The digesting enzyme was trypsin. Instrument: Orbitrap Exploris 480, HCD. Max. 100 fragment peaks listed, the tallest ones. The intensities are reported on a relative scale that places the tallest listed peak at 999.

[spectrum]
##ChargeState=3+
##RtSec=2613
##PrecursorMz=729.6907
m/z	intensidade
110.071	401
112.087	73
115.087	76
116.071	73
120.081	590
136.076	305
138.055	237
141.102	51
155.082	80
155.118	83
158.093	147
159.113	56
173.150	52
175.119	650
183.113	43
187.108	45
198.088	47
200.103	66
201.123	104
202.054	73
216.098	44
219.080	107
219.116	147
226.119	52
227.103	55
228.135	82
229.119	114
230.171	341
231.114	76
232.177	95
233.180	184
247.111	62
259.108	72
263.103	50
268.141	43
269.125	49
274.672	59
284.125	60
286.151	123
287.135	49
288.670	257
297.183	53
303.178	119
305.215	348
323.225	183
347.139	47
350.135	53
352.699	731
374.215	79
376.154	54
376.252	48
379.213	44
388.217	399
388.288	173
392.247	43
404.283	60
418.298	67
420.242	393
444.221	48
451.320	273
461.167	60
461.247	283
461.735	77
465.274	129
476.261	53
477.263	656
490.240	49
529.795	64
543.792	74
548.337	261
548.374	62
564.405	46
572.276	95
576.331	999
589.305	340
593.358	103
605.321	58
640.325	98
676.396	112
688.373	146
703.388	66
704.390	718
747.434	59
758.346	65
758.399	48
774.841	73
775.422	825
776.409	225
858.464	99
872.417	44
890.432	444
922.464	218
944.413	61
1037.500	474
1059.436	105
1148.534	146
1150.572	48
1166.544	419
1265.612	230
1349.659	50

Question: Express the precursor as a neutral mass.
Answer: 2186.050 Da; that is (m/z − 1.00728) times 3.

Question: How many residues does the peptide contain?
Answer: 17 amino acid residues.

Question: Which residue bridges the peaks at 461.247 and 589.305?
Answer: The residue mass of glutamine (Q) is 128.059, which matches the gap of 128.058.

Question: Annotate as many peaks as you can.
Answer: {"y1": 175.12, "y2": 303.18, "y3": 374.22, "y4": 461.25, "y5": 589.31, "y6": 688.37, "y8": 890.43, "y9": 1037.50, "y10": 1166.54, "y11": 1265.61, "b1": 420.24, "b2": 477.26, "b3": 576.33, "b4": 704.39, "b5": 775.42, "b6": 922.46, "b8": 1150.57, "y1-17": 158.09, "y2-17": 286.15, "y4-17": 444.22, "y5-17": 572.28, "y8-18": 872.42, "y10-18": 1148.53, "b5-17": 758.40, "b6-64": 858.46, "a1": 392.25, "a3": 548.34, "a4": 676.40, "a5": 747.43, "int(SV-28)": 159.11, "int(SV)": 187.11, "int(QS-18)": 198.09, "int(QA)": 200.10, "int(VE-28)": 201.12, "int(QS)": 216.10, "int(AM(+15.99))": 219.08, "int(M(+15.99)V-28)": 219.12, "int(VQ)": 228.14, "int(VE)": 229.12, "int(M(+15.99)V)": 247.11, "int(FD)": 263.10, "int(QSA-18)": 269.13, "int(QSA)": 287.14, "int(QAM(+15.99))": 347.14, "int(FDS)": 350.14, "int(M(+15.99)VE)": 376.15, "R-17 immonium": 112.09, "F immonium": 120.08, "intact tag": 305.22}

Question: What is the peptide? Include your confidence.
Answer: (+304.21)-N(+0.98)GVQAM(+15.99)VEFDSVQSAQR (prob. 0.99)

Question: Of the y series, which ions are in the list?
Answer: y1, y2, y3, y4, y5, y6, y8, y9, y10 and y11.

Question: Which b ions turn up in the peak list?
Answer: b1, b2, b3, b4, b5, b6 and b8.

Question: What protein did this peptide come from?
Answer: Heterogeneous nuclear ribonucleoprotein L (HNRNPL, P14866), residues 230 to 246.

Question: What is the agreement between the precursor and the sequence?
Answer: Error -4.4 ppm vs. calculated m/z 729.6939.